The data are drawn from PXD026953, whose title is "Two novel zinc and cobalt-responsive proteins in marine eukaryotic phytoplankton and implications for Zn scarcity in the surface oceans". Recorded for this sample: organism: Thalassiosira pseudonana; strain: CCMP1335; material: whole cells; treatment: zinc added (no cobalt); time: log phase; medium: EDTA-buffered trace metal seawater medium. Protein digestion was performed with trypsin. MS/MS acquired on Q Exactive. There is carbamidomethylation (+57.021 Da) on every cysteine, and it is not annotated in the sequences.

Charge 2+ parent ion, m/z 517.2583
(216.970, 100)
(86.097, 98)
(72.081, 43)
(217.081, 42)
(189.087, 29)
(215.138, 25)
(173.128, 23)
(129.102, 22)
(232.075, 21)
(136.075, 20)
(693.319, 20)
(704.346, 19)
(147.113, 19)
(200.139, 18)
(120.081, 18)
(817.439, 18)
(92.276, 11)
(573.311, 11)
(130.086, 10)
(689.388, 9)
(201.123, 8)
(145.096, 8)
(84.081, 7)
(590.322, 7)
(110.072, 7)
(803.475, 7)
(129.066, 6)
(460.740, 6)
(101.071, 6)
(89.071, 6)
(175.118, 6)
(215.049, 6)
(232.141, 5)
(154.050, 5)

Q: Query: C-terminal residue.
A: R, that is, arginine.

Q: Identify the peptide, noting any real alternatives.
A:
#1 SELMNNLGR: 0.99

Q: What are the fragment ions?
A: y1 175.118, y2 232.141, y5 573.311, y6 704.346, y7 817.439, b2 217.081, a2 189.087, L/I immonium 86.097